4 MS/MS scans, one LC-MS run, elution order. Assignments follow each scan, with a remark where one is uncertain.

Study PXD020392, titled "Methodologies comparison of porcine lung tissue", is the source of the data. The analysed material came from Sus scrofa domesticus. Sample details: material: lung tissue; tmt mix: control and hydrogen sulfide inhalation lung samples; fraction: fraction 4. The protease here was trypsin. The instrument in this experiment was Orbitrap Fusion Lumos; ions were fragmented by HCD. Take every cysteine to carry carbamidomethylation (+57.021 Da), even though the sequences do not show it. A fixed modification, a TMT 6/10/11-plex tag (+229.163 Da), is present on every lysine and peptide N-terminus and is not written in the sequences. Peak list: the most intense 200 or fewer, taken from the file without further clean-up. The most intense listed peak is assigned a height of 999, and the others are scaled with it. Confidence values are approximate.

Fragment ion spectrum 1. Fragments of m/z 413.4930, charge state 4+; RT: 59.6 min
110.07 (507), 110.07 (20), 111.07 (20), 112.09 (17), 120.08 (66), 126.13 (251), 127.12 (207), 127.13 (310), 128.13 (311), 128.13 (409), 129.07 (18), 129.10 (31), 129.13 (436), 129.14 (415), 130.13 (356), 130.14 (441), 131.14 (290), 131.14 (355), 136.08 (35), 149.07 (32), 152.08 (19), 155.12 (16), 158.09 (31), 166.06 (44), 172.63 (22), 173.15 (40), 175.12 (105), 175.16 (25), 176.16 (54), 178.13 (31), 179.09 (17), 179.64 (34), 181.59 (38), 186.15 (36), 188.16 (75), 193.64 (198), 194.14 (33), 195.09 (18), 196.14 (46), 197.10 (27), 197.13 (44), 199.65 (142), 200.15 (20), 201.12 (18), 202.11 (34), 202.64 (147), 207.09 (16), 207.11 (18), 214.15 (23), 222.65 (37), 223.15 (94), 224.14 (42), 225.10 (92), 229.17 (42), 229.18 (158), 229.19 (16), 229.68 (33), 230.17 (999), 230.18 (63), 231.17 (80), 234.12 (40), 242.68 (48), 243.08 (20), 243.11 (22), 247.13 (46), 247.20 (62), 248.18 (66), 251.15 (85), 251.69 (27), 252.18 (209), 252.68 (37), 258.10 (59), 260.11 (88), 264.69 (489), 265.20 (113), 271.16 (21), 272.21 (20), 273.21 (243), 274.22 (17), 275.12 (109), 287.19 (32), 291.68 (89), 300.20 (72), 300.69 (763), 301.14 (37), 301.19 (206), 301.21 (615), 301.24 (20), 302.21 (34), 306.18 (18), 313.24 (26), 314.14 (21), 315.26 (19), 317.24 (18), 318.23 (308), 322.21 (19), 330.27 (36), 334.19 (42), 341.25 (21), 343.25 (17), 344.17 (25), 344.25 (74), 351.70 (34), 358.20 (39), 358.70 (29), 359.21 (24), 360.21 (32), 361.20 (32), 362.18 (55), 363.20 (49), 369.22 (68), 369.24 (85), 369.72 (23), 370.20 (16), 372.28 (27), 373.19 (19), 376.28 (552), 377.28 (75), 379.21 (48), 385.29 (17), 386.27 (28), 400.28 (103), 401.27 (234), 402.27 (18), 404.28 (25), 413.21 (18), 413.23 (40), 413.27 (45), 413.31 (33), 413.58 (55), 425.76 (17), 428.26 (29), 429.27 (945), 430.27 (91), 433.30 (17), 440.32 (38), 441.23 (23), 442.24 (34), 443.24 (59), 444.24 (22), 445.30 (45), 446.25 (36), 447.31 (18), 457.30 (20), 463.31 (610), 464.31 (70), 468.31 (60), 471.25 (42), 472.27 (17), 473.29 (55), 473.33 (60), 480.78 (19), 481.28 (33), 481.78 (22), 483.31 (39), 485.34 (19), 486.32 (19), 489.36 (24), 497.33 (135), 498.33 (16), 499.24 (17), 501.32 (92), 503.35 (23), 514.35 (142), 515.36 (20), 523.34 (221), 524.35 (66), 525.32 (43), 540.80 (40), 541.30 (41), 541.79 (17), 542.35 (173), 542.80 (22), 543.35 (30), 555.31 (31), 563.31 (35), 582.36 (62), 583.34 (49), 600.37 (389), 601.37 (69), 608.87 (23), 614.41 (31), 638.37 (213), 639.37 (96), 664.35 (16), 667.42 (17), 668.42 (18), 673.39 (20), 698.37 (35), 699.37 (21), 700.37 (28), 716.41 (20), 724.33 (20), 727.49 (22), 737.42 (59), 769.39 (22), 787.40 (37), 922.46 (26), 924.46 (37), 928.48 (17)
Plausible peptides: {"AVTLLHSHTVTSR": "secure, 98%"}
PTMs: only the fixed ones | Calculated monoisotopic mass: 1649.9416 Da | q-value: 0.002
Ion assignments:
| m/z | ion |
|---|---|
| 110.07 | immonium H |
| 111.07 | immonium H isotope |
| 112.09 | immonium R-NH3 |
| 126.13 | reporter ion |
| 127.12 | reporter ion |
| 127.13 | reporter ion |
| 128.13 | reporter ion |
| 128.13 | reporter ion |
| 129.13 | reporter ion |
| 129.14 | reporter ion |
| 130.13 | reporter ion |
| 130.14 | reporter ion |
| 131.14 | reporter ion |
| 131.14 | reporter ion |
| 158.09 | y1-NH3 |
| 175.12 | y1 |
| 230.17 | cleaved tag |
| 231.17 | cleaved tag isotope |
| 273.21 | a1 |
| 274.22 | a1 isotope |
| 301.21 | b1 |
| 302.21 | b1 isotope |
| 363.20 | y3 |
| 372.28 | a2 |
| 400.28 | b2 |
| 473.33 | a3 |
| 483.31 | b3-H2O |
| 501.32 | b3 |
| 563.31 | y5 |
| 614.41 | b4 |
| 700.37 | y6 |
| 727.49 | b5 |
| 769.39 | y7-H2O |
| 787.40 | y7 |
| 924.46 | y8 |

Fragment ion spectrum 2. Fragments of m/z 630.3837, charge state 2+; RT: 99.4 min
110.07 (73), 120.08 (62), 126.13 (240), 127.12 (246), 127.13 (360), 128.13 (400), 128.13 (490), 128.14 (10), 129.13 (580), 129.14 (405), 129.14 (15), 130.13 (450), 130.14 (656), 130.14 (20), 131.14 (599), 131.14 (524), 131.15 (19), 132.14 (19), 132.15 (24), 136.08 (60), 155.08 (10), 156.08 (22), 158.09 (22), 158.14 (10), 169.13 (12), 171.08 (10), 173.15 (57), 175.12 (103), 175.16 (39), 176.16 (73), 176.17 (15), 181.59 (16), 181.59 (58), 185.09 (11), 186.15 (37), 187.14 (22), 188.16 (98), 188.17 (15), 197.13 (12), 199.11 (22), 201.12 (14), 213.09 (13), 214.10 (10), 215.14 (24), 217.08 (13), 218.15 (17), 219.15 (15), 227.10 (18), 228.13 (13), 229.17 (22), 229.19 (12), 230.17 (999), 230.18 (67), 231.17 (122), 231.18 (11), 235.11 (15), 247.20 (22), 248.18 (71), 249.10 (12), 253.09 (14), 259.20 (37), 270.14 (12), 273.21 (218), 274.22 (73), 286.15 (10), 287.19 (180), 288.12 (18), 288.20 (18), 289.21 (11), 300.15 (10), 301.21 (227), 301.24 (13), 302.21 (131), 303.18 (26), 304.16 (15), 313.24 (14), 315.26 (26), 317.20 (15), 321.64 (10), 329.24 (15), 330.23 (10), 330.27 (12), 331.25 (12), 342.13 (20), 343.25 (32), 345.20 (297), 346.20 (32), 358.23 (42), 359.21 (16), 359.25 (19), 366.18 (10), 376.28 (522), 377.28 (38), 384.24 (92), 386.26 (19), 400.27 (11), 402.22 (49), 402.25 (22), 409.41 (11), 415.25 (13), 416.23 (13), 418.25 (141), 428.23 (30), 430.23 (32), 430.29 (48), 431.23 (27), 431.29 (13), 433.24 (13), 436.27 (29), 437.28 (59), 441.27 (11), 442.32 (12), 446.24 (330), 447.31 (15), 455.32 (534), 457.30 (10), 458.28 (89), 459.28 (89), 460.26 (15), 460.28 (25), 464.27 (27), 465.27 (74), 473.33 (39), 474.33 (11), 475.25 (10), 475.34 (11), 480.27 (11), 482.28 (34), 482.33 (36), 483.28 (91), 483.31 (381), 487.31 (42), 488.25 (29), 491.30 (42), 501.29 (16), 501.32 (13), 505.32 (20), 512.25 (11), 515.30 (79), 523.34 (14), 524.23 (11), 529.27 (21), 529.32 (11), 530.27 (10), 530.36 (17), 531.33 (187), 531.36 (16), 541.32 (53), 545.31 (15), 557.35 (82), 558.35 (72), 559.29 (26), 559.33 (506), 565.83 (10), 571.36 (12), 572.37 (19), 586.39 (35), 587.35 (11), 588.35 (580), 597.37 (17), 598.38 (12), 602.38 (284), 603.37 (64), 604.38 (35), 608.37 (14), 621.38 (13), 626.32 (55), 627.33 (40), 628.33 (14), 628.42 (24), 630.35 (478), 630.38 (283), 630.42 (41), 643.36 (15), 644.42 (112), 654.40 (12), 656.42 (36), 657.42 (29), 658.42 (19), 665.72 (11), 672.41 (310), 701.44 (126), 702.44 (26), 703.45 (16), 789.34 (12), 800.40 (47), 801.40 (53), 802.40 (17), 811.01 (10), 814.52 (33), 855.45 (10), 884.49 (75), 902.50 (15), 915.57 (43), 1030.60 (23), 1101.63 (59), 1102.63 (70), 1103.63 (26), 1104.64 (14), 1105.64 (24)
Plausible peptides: {"DTLLPDK": "probable, 90%"}
PTMs: only the fixed ones | Calculated monoisotopic mass: 1258.7538 Da | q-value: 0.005
Ion assignments:
| m/z | ion |
|---|---|
| 126.13 | reporter ion |
| 127.12 | reporter ion |
| 127.13 | reporter ion |
| 128.13 | reporter ion |
| 128.13 | reporter ion |
| 128.14 | reporter ion |
| 129.13 | reporter ion |
| 129.14 | reporter ion |
| 129.14 | reporter ion |
| 130.13 | reporter ion |
| 130.14 | reporter ion |
| 130.14 | reporter ion |
| 131.14 | reporter ion |
| 131.14 | reporter ion |
| 131.15 | reporter ion |
| 132.14 | reporter ion isotope |
| 132.15 | reporter ion isotope |
| 230.17 | cleaved tag |
| 231.17 | cleaved tag isotope |
| 317.20 | a1 |
| 345.20 | b1 |
| 346.20 | b1 isotope |
| 359.25 | y1-NH3 |
| 376.28 | y1 |
| 377.28 | y1 isotope |
| 418.25 | a2 |
| 428.23 | b2-H2O |
| 446.24 | b2 |
| 491.30 | y2 |
| 531.33 | a3 |
| 541.32 | b3-H2O |
| 559.33 | b3 |
| 588.35 | y3 |
| 621.38 | p-H2O++ |
| 630.38 | p++ |
| 644.42 | a4 |
| 654.40 | b4-H2O |
| 672.41 | b4 |
| 701.44 | y4 |
| 702.44 | y4 isotope |
| 703.45 | y4 2nd isotope |
| 814.52 | y5 |
| 884.49 | b6 |
| 915.57 | y6 |

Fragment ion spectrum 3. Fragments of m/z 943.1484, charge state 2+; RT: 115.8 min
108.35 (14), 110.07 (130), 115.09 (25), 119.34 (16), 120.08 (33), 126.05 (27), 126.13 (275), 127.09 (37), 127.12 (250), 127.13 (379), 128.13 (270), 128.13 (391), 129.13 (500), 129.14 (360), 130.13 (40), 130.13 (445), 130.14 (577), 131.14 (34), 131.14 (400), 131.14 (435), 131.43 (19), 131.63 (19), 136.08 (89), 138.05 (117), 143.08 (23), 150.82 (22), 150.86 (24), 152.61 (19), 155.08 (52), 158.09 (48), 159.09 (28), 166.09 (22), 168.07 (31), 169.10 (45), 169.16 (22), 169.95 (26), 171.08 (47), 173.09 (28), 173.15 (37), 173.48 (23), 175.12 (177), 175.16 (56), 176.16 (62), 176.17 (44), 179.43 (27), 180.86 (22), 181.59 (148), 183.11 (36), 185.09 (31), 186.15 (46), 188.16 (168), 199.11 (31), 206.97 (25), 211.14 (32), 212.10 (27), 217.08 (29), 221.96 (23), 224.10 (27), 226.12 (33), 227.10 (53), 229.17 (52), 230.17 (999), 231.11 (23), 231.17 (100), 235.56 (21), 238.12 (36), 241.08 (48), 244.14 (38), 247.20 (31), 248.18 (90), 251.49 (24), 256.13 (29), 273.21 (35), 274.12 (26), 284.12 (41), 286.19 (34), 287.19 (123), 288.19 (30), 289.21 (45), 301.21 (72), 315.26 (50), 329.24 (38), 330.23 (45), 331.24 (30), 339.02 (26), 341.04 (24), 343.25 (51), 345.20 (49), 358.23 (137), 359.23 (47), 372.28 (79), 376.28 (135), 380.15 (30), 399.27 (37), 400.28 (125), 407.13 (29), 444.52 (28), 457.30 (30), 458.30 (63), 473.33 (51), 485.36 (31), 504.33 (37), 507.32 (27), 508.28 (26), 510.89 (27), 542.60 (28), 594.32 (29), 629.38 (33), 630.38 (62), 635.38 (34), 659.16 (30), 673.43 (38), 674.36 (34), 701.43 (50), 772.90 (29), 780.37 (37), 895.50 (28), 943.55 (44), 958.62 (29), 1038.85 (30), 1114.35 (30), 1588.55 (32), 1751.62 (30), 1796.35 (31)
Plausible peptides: no peptide assigned

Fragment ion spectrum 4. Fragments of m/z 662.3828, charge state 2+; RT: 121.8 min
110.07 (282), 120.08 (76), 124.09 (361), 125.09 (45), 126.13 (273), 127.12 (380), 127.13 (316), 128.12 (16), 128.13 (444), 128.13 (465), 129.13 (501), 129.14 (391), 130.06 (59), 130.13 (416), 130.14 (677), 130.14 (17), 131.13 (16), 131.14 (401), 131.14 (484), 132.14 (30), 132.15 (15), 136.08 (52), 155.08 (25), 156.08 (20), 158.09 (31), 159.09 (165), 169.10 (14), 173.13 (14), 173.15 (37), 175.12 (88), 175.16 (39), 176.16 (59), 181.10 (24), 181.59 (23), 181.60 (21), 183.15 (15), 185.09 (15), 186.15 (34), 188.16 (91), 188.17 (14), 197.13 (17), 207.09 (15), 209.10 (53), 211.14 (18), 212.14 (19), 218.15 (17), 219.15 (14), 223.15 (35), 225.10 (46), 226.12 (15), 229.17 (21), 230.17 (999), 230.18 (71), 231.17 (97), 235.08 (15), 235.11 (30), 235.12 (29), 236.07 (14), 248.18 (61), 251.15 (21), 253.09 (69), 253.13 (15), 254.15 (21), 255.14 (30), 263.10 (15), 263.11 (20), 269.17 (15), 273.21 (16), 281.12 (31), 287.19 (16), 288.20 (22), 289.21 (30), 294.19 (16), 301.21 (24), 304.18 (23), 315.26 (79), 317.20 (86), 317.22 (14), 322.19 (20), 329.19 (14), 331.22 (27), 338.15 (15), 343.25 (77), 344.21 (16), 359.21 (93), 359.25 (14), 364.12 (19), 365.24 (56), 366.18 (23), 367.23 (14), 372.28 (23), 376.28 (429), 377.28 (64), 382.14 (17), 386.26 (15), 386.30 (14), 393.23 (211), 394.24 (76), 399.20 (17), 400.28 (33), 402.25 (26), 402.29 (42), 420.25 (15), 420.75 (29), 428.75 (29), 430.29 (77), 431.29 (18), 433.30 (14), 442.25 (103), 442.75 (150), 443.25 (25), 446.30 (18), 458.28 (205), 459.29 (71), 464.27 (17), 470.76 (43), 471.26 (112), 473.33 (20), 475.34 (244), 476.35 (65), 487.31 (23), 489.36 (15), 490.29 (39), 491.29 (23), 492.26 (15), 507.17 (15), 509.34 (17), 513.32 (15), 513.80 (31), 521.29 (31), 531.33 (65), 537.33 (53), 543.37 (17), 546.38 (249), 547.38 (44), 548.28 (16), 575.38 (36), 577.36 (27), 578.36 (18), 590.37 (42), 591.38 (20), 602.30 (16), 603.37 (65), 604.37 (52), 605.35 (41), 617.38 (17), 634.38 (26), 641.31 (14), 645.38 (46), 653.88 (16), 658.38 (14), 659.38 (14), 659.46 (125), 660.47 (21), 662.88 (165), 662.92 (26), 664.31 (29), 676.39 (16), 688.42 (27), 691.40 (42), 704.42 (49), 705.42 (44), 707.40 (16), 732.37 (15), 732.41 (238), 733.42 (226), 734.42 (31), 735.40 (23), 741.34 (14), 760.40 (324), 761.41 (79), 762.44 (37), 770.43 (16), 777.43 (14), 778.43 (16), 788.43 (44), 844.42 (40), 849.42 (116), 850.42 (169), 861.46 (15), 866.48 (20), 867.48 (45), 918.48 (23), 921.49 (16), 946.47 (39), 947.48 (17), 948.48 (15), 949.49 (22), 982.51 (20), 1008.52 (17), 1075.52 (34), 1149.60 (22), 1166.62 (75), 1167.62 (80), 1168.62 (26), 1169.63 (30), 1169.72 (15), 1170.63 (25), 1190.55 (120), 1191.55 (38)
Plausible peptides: {"LDFEDVK": "favoured, 75%"}
Ion assignments:
| m/z | ion |
|---|---|
| 120.08 | immonium F |
| 126.13 | reporter ion |
| 127.12 | reporter ion |
| 127.13 | reporter ion |
| 128.12 | reporter ion |
| 128.13 | reporter ion |
| 128.13 | reporter ion |
| 129.13 | reporter ion |
| 129.14 | reporter ion |
| 130.13 | reporter ion |
| 130.14 | reporter ion |
| 130.14 | reporter ion |
| 131.13 | reporter ion |
| 131.14 | reporter ion |
| 131.14 | reporter ion |
| 132.14 | reporter ion isotope |
| 132.15 | reporter ion isotope |
| 230.17 | cleaved tag |
| 231.17 | cleaved tag isotope |
| 315.26 | a1 |
| 343.25 | b1 |
| 359.25 | y1-NH3 |
| 376.28 | y1 |
| 377.28 | y1 isotope |
| 430.29 | a2 |
| 431.29 | a2 isotope |
| 458.28 | b2 |
| 459.29 | b2 isotope |
| 475.34 | y2 |
| 476.35 | y2 isotope |
| 577.36 | a3 |
| 578.36 | a3 isotope |
| 590.37 | y3 |
| 591.38 | y3 isotope |
| 605.35 | b3 |
| 849.42 | b5 |
| 866.48 | y5 |